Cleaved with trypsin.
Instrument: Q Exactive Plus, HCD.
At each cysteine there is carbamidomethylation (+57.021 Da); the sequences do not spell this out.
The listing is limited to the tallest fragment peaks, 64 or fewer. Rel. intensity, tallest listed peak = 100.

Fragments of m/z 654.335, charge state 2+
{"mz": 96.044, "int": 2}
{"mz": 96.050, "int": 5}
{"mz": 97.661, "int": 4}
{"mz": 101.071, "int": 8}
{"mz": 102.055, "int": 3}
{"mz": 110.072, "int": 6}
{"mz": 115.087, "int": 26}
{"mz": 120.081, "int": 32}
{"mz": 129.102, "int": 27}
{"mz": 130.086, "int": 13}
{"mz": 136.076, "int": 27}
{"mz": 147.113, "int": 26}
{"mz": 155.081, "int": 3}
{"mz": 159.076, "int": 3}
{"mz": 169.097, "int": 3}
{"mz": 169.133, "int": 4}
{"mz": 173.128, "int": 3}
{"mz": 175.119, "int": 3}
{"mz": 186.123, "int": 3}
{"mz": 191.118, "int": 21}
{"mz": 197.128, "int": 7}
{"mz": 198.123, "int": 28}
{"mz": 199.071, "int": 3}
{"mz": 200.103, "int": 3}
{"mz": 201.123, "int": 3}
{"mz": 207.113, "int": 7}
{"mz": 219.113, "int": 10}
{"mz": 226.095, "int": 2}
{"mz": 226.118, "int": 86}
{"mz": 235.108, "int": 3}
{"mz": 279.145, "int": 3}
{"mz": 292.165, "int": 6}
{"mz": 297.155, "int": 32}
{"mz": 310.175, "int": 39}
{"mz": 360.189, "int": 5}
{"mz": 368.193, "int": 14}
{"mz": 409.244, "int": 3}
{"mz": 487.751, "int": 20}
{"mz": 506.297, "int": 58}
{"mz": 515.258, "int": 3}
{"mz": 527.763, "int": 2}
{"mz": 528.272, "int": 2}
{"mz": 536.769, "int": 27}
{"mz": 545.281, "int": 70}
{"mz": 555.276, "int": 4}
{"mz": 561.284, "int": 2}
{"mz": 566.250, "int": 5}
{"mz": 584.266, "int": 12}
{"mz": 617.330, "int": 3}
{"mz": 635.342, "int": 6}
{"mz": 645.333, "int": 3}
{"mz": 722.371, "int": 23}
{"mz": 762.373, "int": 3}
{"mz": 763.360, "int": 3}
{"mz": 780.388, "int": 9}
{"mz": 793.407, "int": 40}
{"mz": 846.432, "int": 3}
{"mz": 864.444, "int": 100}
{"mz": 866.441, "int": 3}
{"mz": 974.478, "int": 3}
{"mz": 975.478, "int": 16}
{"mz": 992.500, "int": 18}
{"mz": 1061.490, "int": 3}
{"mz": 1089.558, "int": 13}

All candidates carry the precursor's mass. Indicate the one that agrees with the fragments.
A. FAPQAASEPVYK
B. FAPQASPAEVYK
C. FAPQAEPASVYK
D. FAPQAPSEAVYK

Candidate A.

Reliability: confident, 99%
Peak identities: 101.07 -> imm(Q) | 102.06 -> imm(E) | 120.08 -> imm(F) | 129.10 -> y1-H2O | 130.09 -> y1-NH3 | 136.08 -> imm(Y) | 147.11 -> y1 | 159.08 -> int(AS) | 169.10 -> int(AP) | 169.13 -> int(PV-CO) | 191.12 -> a2 | 197.13 -> int(PV) | 198.12 -> int(PQ-CO) | 200.10 -> int(QA) | 219.11 -> b2 | 226.12 -> int(PQ) | 292.17 -> y2-H2O | 297.16 -> int(APQ) | 310.18 -> y2 | 360.19 -> int(PVY) | 368.19 -> int(APQA) | 409.24 -> y3 | 487.75 -> y9-H2O 2+ | 506.30 -> y4 | 515.26 -> b5 | 536.77 -> y10-NH3 2+ | 545.28 -> y10 2+ | 584.27 -> int(PQAASE) | 617.33 -> y5-H2O | 635.34 -> y5 | 645.33 -> p-H2O 2+ | 722.37 -> y6 | 793.41 -> y7 | 846.43 -> y8-H2O | 864.44 -> y8 | 975.48 -> y9-NH3 | 992.50 -> y9 | 1089.56 -> y10